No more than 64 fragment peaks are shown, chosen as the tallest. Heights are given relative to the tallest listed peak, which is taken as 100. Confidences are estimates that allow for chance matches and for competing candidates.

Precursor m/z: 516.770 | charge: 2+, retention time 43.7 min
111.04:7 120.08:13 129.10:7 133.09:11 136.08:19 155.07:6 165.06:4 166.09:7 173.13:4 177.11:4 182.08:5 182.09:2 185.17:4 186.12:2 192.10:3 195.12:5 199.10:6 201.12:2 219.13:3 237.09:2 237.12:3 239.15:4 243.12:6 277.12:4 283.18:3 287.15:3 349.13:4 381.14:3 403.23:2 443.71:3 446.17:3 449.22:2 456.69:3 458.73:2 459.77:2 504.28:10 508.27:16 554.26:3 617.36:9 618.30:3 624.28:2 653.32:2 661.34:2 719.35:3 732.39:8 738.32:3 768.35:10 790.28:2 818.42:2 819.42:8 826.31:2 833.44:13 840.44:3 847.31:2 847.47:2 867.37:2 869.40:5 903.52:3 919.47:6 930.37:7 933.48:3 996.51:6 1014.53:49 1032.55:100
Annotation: y3 = 403.23; y4 = 504.28; y5 = 617.36; y6 = 732.39; y7 = 833.44; b2-H2O = 182.09; b8-H2O++ = 449.22
ID: QATDLTREV - 90%
Chemical formula: C42H73N13O17
Monoisotopic mass: 1031.5247 Da
Bonds covered: 5 of 8
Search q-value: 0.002
Species: Homo sapiens

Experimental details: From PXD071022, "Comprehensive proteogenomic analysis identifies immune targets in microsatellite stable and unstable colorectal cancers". The material is from Homo sapiens. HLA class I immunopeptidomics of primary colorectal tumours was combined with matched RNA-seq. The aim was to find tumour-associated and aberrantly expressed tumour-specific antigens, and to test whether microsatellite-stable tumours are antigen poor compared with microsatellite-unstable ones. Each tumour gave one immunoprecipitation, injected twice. Recorded for this sample: material: primary tumor tissue (colon); clinical group: colorectal adenocarcinoma; extract: HLA class I peptides (W6/32 immunoprecipitation). Undigested sample; no protease applied. The spectra were recorded on Orbitrap Ascend.